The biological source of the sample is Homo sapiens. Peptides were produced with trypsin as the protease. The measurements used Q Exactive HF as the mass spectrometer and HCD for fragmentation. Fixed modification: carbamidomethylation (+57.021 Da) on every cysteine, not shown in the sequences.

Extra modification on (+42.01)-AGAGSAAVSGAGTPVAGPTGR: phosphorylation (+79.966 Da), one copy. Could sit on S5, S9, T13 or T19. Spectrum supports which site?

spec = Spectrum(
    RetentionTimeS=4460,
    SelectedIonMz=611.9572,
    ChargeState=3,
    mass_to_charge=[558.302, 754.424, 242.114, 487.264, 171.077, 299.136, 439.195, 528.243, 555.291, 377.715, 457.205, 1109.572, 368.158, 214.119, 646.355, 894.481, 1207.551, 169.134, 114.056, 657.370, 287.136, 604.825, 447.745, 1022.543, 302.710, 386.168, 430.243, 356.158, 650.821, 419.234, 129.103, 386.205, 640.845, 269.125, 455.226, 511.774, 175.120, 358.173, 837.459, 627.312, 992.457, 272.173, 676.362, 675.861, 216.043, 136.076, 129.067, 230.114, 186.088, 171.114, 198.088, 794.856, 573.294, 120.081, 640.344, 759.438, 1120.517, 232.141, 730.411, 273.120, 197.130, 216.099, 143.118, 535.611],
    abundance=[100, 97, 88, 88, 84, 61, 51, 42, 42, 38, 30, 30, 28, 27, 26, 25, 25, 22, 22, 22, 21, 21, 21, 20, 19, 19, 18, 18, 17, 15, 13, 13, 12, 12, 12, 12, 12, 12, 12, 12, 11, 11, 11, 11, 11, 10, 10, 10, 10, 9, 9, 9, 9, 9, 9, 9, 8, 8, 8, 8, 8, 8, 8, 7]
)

The ion evidence from y10 at 992.457 and y12 at 1120.517 matches a modified T13 and not a modification on S9. Modification at T13 explains y5 at 487.264, y6 at 558.302 and y8 at 754.424; modification at T19 does not. ion(s): b6 at 457.205, b7 at 528.243 and y13 at 1207.551 | fits: T13 | does not fit: S5. The modification sits at T13, so the peptide is (+42.01)-AGAGSAAVSGAGT(+79.97)PVAGPTGR.

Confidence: 0.99
Marked peaks: y1 at 175.120, y2 at 232.141, y4 at 430.243, y5 at 487.264, y6 at 558.302, y7 at 657.370, y8 at 754.424, y8++ at 377.715, y10 at 992.457, y12 at 1120.517, y13 at 1207.551, b1 at 114.056, b2 at 171.077, b3 at 242.114, b4 at 299.136, b5 at 386.168, b6 at 457.205, b7 at 528.243, b8 at 627.312, y7-NH3 at 640.344, y9-H3PO4 at 837.459, y9-H3PO4++ at 419.234, y10-H3PO4 at 894.481, y10-H3PO4++ at 447.745, y12-H3PO4 at 1022.543, y12-H3PO4++ at 511.774, y13-H3PO4 at 1109.572, y13-H3PO4++ at 555.291, y14-H3PO4++ at 604.825, y16-H3PO4++ at 675.861, b5-H2O at 368.158, b6-H2O at 439.195, a3 at 214.119, a5 at 358.173, int GA at 129.067, int AV-CO at 143.118, int PV-CO at 169.134, int AV at 171.114, int GAG at 186.088, int PV at 197.130, int AGS-H2O at 198.088, int AGS at 216.099, int SAA at 230.114, int GAGS at 273.120, int AGSA at 287.136, y16-H3PO4++ 13C at 676.362